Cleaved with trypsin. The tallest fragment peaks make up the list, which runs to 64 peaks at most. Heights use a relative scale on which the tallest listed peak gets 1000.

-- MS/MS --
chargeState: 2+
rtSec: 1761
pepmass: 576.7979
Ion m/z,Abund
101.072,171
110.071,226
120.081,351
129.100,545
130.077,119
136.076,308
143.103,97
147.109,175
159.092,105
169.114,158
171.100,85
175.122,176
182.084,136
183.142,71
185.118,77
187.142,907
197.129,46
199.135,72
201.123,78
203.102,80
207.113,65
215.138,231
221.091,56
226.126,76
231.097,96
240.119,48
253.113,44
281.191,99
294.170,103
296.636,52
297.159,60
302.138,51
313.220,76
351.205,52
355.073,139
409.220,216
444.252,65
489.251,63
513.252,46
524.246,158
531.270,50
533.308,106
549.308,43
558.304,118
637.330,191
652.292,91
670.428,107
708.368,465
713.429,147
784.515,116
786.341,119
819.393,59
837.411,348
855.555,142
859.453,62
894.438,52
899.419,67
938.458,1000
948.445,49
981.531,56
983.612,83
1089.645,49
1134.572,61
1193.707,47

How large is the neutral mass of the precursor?
1151.581 Da, found by subtracting 1.00728 from the m/z and multiplying the difference by 2.

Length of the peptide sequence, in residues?
The peptide is 10 residues long.

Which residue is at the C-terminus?
Arginine (R).

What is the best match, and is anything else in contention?
TLTEALDAYR
How sure: 99%

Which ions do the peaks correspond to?
175.122: y1, 409.220: y3, 524.246: y4, 637.330: y5, 708.368: y6, 837.411: y7, 938.458: y8, 215.138: b2, 819.393: y7-H2O, 197.129: b2-H2O, 187.142: a2, 203.102: internal-TE-CO, 231.097: internal-TE, 136.076: immonium Y

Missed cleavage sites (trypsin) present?
Missed cleavages: none.

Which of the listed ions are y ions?
y1, y3, y4, y5, y6, y7 and y8.